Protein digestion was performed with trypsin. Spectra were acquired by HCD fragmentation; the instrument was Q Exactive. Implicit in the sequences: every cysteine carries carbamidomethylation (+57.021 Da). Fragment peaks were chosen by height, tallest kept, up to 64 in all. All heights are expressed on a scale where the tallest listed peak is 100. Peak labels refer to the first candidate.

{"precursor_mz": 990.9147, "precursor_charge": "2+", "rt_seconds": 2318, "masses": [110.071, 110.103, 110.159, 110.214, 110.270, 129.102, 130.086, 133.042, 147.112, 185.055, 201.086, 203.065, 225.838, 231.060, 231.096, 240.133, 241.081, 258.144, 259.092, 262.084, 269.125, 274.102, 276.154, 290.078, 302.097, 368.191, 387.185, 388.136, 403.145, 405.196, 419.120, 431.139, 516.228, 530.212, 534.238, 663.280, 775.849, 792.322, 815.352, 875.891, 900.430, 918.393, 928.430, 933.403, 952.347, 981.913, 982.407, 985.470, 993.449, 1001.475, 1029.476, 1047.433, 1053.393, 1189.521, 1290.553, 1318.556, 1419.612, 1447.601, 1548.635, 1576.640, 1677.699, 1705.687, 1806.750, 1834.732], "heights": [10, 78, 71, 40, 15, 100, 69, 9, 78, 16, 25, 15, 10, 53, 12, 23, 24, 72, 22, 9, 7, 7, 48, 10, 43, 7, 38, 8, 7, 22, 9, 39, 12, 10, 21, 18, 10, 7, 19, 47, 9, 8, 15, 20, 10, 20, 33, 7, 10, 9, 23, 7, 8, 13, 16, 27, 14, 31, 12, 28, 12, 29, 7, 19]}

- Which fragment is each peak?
  147.112 = y1; 276.154 = y2; 405.196 = y3; 534.238 = y4; 663.280 = y5; 792.322 = y6; 952.347 = y7; 1053.393 = y8; 775.849 = y12 2+; 875.891 = y14 2+; 933.403 = y15 2+; 231.060 = b2; 302.097 = b3; 431.139 = b4; 530.212 = b5; 815.352 = b7; 928.430 = b8; 1029.476 = b9; 1189.521 = b10; 1318.556 = b11; 1447.601 = b12; 1576.640 = b13; 1705.687 = b14; 1834.732 = b15; 129.102 = y1-H2O; 130.086 = y1-NH3; 258.144 = y2-H2O; 387.185 = y3-H2O; 516.228 = y4-H2O; 203.065 = a2; 274.102 = a3; 403.145 = a4; 1290.553 = a11; 1548.635 = a13; 981.913 = precursor-H2O 2+; 982.407 = precursor-NH3 2+; 201.086 = AE internal; 231.096 = EE-CO internal; 241.081 = EE-H2O internal; 259.092 = EE internal; 262.084 = TC internal; 290.078 = CE internal; 388.136 = EEE internal; 419.120 = CEE internal; 133.042 = Imm-C(cam)

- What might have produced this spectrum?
  DDAEVERLTCEEEEEK
Match probability: 99%

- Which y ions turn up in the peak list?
  y1, y2, y3, y4, y5, y6, y7, y8, y12, y14 and y15.